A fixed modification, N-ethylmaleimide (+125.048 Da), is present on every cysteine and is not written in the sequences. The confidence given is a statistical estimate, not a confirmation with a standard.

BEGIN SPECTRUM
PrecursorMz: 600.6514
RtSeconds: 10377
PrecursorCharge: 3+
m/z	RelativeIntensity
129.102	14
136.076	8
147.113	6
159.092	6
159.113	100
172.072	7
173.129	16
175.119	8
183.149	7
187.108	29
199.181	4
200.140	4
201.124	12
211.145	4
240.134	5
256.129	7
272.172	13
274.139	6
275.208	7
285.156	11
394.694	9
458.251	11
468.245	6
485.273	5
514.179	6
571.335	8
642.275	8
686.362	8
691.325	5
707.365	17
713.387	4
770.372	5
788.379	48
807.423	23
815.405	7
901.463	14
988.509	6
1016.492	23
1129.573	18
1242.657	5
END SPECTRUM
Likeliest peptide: SVSIGNLLDLPGEDDKK
Confidence in the match: 0.99
PTMs: none; Elemental formula: C77H130N20O29; Error: +0.6 ppm; Cleavages seen: 11 of 16; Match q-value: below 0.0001; Measured neutral mass: 1798.932 Da; Order not fixed by the main ion series: S1-V2, G5-N6, G12-D15
Interpreted peaks:
y1-18 129.102
y1 147.113
a2 159.113
internal-GN 172.072
internal-SI-28 173.129
internal-LP-28 183.149
b2 187.108
internal-SI 201.124
internal-LP 211.145
b3-18 256.129
b3 274.139
y2 275.208
internal-IGN 285.156
y7^2 394.694
internal-PGEDD 514.179
internal-PGEDDK 642.275
y6 691.325
y13^2 707.365
y7-18 770.372
y7 788.379
y15^2 807.423
y8 901.463
y9 1016.492
y10 1129.573
y11 1242.657

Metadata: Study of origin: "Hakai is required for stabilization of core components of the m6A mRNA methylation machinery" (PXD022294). The sample analysed here came from Drosophila melanogaster. The sample: strain: S2R+; material: cells; genotype: control knockdown (lacZ dsRNA). For digestion, trypsin was used. Mass spectrometer: Q Exactive Plus. Fragmentation method: HCD.